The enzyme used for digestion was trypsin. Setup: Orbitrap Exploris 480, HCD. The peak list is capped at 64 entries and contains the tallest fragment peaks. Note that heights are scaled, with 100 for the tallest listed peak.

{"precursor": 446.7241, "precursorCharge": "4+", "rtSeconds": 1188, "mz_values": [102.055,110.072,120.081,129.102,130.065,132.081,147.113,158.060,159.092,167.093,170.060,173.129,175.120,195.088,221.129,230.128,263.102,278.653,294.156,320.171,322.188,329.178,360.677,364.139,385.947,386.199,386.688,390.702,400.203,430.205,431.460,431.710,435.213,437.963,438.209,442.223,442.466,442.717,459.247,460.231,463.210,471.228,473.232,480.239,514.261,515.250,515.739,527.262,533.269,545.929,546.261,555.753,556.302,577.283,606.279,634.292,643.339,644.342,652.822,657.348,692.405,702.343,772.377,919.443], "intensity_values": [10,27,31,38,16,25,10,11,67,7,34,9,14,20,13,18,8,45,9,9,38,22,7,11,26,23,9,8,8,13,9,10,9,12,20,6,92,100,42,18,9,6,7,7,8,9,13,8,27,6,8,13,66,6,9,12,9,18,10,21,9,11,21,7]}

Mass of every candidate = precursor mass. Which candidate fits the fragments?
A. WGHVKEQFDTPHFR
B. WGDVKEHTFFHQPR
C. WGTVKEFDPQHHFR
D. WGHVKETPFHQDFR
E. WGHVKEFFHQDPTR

WGHVKEQFDTPHFR, listed as A.

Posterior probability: 99%
Ions assigned: 175.120 -> y1+, 322.188 -> y2+, 459.247 -> y3+, 230.128 -> y3++, 556.302 -> y4+, 278.653 -> y4++, 657.348 -> y5+, 329.178 -> y5++, 772.377 -> y6+, 386.688 -> y6++, 919.443 -> y7+, 460.231 -> y7++, 652.822 -> y10++, 514.261 -> y12+++, 385.947 -> y12++++, 533.269 -> y13+++, 400.203 -> y13++++, 480.239 -> b4+, 320.171 -> y5-H2O++, 515.250 -> y8-H2O++, 515.739 -> y8-NH3++, 360.677 -> b6-NH3++, 555.753 -> b9-NH3++, 606.279 -> b10-NH3++, 442.223 -> prec-H2O++++, 442.466 -> prec-NH3++++, 167.093 -> internal GH-CO, 195.088 -> internal GH, 263.102 -> internal FD, 294.156 -> internal GHV, 102.055 -> immonium E, 110.072 -> immonium H, 120.081 -> immonium F, 159.092 -> immonium W, 386.199 -> y12++++ isotope, 442.717 -> prec-NH3++++ isotope